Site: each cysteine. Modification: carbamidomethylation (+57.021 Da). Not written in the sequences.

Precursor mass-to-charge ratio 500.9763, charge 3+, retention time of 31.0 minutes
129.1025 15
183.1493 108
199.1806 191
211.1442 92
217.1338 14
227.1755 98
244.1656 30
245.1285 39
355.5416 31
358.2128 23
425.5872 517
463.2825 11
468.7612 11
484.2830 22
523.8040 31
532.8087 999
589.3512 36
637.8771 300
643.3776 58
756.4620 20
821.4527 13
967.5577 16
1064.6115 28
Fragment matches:
| m/z | ion |
|---|---|
| 244.1656 | y2+ +PK |
| 967.5577 | y9+ |
| 484.2830 | y9++ |
| 1064.6115 | y10+ +P |
| 532.8087 | y10++ |
| 589.3512 | y11++ +L |
| 637.8771 | y12++ +P |
| 425.5872 | y12+++ |
| 463.2825 | y13+++ +L |
| 227.1755 | b2+ +LL |
| 129.1025 | y1-H2O+ |
| 523.8040 | y10-H2O++ |
| 199.1806 | a2+ |
| 183.1493 | internal-LP-CO |
| 211.1442 | internal-LP |
Peptide candidates:
1) LLPLPPQSSKPVPK | 90%
Molecular formula: C71H121N17O18; Monoisotopic mass: 1499.9076 Da; Precursor error: -0.3 ppm; Neutral mass: 1499.907 Da

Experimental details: Precursors were fragmented using HCD. The sample consists of synthetic peptides.